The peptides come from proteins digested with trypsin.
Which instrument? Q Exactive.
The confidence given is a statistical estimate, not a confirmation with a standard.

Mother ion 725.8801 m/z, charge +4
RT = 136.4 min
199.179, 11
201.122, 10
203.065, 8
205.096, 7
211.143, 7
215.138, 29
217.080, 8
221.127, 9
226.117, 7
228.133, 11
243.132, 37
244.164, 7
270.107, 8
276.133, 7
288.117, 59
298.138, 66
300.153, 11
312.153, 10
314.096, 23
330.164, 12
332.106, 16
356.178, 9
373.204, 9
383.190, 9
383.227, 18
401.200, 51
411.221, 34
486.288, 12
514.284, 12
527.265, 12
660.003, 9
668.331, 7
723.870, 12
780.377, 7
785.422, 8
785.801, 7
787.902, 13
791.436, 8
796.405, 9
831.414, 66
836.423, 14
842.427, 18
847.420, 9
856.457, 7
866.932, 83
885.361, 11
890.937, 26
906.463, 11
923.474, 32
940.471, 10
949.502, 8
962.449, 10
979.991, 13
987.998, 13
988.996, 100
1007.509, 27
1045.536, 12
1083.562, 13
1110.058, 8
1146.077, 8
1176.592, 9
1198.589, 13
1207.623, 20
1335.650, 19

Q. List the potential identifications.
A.
1. TGELIPAELPVSGSTLHDQIAMLSHQR | firm, 99%

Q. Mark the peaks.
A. b(3)-H2O 270.107, b(3) 288.117, internal PAE 298.138, internal GEL 300.153, a(4) 373.204, b(4)-H2O 383.190, b(4) 401.200, internal IPAE 411.221, a(5) 486.288, b(5) 514.284, y(4) 527.265, y(11)++ 668.331, y(22)+++ 796.405, y(7) 842.427, y(15)++ 847.420, y(16)++ 890.937, y(17)++ 940.471, y(18)-H2O++ 979.991, y(18)++ 988.996, y(19)++ 1045.536, y(9) 1083.562, y(20)++ 1110.058, y(10) 1198.589, y(11) 1335.650

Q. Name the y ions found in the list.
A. y4, y7, y9, y10, y11, y15, y16, y17, y18, y19, y20 and y22.

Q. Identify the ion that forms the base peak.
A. Assignment for m/z 988.996: y(18)++, i.e. the last 18 residues (PVSGSTLHDQIAMLSHQR), charge 2+.

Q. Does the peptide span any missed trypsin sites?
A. No missed cleavages.

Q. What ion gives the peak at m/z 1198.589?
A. m/z 1198.589 is labelled y(10), which refers to the last 10 residues (DQIAMLSHQR), charge 1+.